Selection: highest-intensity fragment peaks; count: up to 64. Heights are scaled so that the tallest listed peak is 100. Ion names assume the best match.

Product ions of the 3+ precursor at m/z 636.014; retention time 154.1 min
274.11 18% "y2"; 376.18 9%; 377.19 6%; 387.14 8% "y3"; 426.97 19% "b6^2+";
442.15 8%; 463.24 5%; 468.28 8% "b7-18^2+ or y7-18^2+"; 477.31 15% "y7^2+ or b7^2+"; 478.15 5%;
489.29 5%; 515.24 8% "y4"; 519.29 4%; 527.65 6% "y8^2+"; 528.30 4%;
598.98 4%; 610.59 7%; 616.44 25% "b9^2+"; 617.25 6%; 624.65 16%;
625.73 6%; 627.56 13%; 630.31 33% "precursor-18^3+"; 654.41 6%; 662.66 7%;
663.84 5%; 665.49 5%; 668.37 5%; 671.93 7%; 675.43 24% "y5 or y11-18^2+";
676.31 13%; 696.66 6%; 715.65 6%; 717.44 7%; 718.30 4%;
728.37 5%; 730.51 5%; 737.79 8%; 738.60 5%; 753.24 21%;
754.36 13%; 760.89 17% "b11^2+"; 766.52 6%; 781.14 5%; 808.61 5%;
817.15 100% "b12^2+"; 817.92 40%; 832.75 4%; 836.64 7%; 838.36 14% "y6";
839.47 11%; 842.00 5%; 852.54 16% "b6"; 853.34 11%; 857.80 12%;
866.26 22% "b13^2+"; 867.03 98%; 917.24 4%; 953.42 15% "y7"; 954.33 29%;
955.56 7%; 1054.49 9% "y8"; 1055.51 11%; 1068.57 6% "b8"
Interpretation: (tmt)-VLPVN(deam)VTDYC(cam)QLVR (prob. 95%)
Modifications: a TMT 6/10/11-plex tag on the N-terminus, deamidation on N5 and carbamidomethylation on C10
Chemical formula: C82[13C]4H141N20[15N]O25S
Monoisotopic mass: 1905.0233 Da
Share of listed intensity explained: 43%
Bond coverage: 8 of 13
Residues the ladder does not order: V1-V6

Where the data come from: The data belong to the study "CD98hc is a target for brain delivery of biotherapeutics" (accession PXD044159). This sample is of Homo sapiens origin. Peptides were produced with trypsin as the protease. Which instrument and fragmentation? Orbitrap Fusion and CID. MS2 resolution: low (0.5 m/z tolerance).